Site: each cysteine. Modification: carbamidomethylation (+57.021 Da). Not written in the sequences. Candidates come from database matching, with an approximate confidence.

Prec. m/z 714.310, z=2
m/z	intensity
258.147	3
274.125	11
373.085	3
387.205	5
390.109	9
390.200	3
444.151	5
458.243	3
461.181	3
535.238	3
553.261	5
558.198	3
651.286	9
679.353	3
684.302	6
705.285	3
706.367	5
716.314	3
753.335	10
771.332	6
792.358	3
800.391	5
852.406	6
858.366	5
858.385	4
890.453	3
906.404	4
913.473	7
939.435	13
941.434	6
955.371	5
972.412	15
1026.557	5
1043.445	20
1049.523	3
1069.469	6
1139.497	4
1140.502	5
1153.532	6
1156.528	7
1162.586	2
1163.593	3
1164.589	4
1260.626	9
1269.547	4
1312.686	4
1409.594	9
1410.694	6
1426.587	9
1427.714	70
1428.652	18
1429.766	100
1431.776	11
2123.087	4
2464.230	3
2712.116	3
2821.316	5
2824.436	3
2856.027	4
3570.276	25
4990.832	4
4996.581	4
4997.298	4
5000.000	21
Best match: CNDVSVTGYCPR - good
Elemental formula: C57H90N18O21S2 | Explained intensity: 9% | Precursor neutral mass: 1426.605 Da | Stretches of unproven order: C1-N2, T7-R12
Matched peaks:
258.147	3	?
274.125	11	?
373.085	3	b3-NH3
387.205	5	?
390.109	9	b3
390.200	3	?
444.151	5	?
458.243	3	?
461.181	3	?
535.238	3	?
553.261	5	?
558.198	3	b5-H2O
651.286	9	?
679.353	3	?
684.302	6	?
705.285	3	?
706.367	5	?
716.314	3	?
753.335	10	y6
771.332	6	?
792.358	3	?
800.391	5	?
852.406	6	y7
858.366	5	?
858.385	4	?
890.453	3	?
906.404	4	?
913.473	7	?
939.435	13	y8
941.434	6	?
955.371	5	?
972.412	15	?
1026.557	5	?
1043.445	20	?
1049.523	3	?
1069.469	6	?
1139.497	4	?
1140.502	5	?
1153.532	6	y10
1156.528	7	?
1162.586	2	?
1163.593	3	?
1164.589	4	?
1260.626	9	?
1269.547	4	?
1312.686	4	?
1409.594	9	?
1410.694	6	?
1426.587	9	?
1427.714	70	?
1428.652	18	?
1429.766	100	?
1431.776	11	?
2123.087	4	?
2464.230	3	?
2712.116	3	?
2821.316	5	?
2824.436	3	?
2856.027	4	?
3570.276	25	?
4990.832	4	?
4996.581	4	?
4997.298	4	?
5000.000	21	?

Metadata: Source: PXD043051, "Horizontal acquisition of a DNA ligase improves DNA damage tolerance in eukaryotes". The biological source of the sample is Adineta vaga. Sample conditions: material: whole animal soluble protein extract. Peptides were generated by digestion with trypsin. Recorded on timsTOF Pro.